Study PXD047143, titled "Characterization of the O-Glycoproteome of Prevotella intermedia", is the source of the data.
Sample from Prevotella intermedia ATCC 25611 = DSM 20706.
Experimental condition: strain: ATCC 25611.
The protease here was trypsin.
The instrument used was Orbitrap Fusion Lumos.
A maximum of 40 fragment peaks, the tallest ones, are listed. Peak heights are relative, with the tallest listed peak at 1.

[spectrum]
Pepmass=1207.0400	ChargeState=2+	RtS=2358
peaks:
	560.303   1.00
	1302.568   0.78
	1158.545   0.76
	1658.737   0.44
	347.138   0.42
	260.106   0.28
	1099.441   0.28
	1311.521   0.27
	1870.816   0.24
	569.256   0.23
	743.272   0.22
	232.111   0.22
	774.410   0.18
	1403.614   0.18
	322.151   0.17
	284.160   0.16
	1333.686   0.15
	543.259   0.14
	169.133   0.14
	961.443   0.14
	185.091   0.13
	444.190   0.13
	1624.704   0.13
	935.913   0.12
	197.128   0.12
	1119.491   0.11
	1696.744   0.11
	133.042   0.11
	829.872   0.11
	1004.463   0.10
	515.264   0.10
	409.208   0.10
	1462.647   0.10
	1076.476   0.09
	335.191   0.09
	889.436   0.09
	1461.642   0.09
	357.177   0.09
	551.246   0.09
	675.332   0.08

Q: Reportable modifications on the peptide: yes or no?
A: Yes, the peptide is modified: carbamidomethylation on C1, methylation on E15 and methylation on E16.

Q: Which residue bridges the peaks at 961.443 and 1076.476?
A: The gap is 115.033, which matches aspartate (D), residue mass 115.027.

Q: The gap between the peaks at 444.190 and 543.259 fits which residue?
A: The observed gap, 99.069, agrees with the residue mass of valine (V), 99.068.

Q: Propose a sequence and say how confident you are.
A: C[+57.0215]VSPVPDPSATPEDE[+14.0157]E[+14.0157]DPQSTK
P(correct): 0.85
Alternative assignments: something else 0.15

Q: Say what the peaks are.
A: 133.042 is a1 | 169.133 is PV-CO internal | 185.091 is SP internal | 197.128 is PV internal | 232.111 is a2 | 260.106 is b2 | 284.160 is VSP internal | 335.191 is y3 | 347.138 is b3 | 357.177 is PSAT internal | 409.208 is PVPD internal | 444.190 is b4 | 515.264 is a5 | 543.259 is b5 | 560.303 is y5 | 569.256 is PDPSAT internal | 675.332 is y6 | 743.272 is PEDE[+14.0157]E[+14.0157]D internal | 829.872 is y15^2+ | 935.913 is y17^2+ | 961.443 is y8 | 1076.476 is y9 | 1302.568 is y11 | 1403.614 is y12 | 1658.737 is y15 | 1870.816 is y17

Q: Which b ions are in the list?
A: b2, b3, b4 and b5.

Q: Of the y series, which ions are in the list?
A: y3, y5, y6, y8, y9, y11, y12, y15 and y17.

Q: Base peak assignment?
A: The peak at m/z 560.303 comes from y5, that is, the last 5 residues (PQSTK), charge 1+.